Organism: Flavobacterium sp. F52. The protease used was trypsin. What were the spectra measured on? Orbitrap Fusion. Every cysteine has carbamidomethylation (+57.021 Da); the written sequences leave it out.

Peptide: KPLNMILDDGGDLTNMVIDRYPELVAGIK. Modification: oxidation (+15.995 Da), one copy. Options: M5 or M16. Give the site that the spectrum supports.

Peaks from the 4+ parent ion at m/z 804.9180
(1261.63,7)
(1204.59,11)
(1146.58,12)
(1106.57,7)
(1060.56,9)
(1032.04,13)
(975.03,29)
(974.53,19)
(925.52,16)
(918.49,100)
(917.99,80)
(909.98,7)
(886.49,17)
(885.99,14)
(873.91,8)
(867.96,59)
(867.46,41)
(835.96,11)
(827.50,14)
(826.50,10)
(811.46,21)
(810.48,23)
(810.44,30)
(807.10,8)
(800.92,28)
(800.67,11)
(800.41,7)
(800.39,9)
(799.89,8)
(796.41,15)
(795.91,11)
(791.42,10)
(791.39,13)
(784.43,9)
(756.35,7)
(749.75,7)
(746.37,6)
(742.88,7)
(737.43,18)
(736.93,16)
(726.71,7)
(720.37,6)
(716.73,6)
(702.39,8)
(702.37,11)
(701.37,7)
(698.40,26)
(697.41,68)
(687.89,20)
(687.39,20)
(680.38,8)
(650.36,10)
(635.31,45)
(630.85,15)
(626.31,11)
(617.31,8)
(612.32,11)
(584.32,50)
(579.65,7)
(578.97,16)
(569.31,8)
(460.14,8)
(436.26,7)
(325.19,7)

The location is M16: KPLNMILDDGGDLTNM[Oxidation]VIDRYPELVAGIK. Looking at b5 at 584.32, b6 at 697.41 and y16++ at 917.99, the match is with M16, not with M5.

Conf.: 0.99
Interpreted peaks: y8 (826.50), y11++ (630.85), y12++ (687.39), y13++ (736.93), y14++ (810.44), y15++ (867.46), y16++ (917.99), y16+++ (612.32), y17++ (974.53), y18++ (1032.04), y19++ (1060.56), y21++ (1146.58), b5 (584.32), b6 (697.41), b7 (810.48), b8 (925.52), b12++ (635.31), y16-CH4SO++ (885.99), b4-NH3 (436.26), b6-NH3 (680.38), b12-H2O++ (626.31), precursor-H2O++++ (800.41), precursor-NH3++++ (800.67), int(PLNMI) (569.31), y12++ 13C (687.89), y13++ 13C (737.43), precursor-NH3++++ 13C (800.92), y15++ 13C (867.96), y16-CH4SO++ 13C (886.49), y16++ 13C (918.49), y17++ 13C (975.03)